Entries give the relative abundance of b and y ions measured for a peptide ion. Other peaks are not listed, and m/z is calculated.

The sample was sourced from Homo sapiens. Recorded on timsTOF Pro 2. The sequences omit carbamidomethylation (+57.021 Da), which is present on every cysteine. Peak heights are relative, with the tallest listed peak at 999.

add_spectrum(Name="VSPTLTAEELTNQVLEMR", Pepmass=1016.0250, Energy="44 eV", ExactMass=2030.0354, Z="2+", mz=[306.159,385.208,435.202,498.292,548.286,599.340,647.354,670.377,775.413,799.420,889.456,928.462,990.504,1041.546,1103.588,1142.594,1232.630,1361.673,1384.695,1432.710,1483.764,1533.758,1646.842], intensity=[471,259,269,586,624,797,509,999,279,509,423,365,336,211,192,135,96,605,106,96,192,355,230], annotation=["y2","b4","y3","b5","y4","b6","y5","b7","y6","b8","y7","b9","y8","b10","y9","b11","y10","y11","b13","y12","b14","y13","y14"])

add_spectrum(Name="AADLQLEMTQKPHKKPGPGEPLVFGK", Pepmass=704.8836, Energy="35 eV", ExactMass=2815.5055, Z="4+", mz=[204.134,258.108,351.203,371.193,450.271,472.266,499.251,549.303,612.335,613.351,660.408,677.398,732.369,745.928,846.472,943.525,973.055,1000.546,1038.575,1097.599,1103.096,1159.638,1223.667,1229.620], intensity=[999,352,428,542,628,466,228,733,533,542,390,371,342,514,95,314,323,323,295,285,657,247,105,285], annotation=["y2","b3","y3","b4","y4","y9^2","b5","y11^2","b6","y12^2","y6","y13^2","b13^2","y14^2","y8","y9","y18^2","y10","y19^2","y11","y20^2","y21^2","y22^2","b11"])

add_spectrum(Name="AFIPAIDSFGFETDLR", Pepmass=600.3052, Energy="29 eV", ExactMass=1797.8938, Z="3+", mz=[288.203,500.287,633.320,837.410,1071.510], intensity=[999,227,250,659,227], annotation=["y2","b5","y5","y7","y9"])

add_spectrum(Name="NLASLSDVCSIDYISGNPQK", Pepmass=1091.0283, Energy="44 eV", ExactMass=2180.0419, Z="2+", mz=[228.134,299.171,372.224,386.203,486.267,499.287,543.289,586.320,630.321,701.346,743.405,800.415,906.468,960.445,1021.495,1134.579,1160.562,1221.611,1381.642,1595.737,1682.769], intensity=[107,223,999,524,194,495,97,223,466,340,349,456,456,107,107,281,466,446,388,475,126], annotation=["b2","b3","y3","b4","y4","b5","y5","b6","y6","b7","y7","b8","y8","b9","y9","y10","b11","y11","y12","y14","y15"])

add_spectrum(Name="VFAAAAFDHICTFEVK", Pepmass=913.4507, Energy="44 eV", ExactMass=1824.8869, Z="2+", mz=[460.255,522.292,1148.541,1295.609,1366.646,1437.683,1508.720], intensity=[434,999,283,565,189,811,923], annotation=["b5","y4","y9","y10","y11","y12","y13"])